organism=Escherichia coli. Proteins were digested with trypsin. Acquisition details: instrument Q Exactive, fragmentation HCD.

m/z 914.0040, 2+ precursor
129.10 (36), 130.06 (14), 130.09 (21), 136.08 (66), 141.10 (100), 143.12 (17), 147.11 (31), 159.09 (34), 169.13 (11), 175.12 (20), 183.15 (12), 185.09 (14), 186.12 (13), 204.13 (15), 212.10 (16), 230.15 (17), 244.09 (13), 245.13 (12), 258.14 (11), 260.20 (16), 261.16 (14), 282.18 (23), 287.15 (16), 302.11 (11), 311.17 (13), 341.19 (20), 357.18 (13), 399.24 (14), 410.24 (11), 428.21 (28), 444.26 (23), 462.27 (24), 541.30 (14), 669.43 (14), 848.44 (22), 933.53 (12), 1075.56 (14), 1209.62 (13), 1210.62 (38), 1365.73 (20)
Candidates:
1. K(cam)LYPNVDFYSGIILK - less likely, 15%
2. (cam)-KLYPNVDFYSGIILK - less likely, 15%
Localization is not certain.
Peak labels (first sequence):
147.11,y1
260.20,y2
1365.73,y12
462.27,b3
129.10,y1-H2O
130.09,y1-NH3
282.18,b2-NH3
444.26,b3-H2O
258.14,int. SGI
311.17,int. PNV
136.08,immonium Y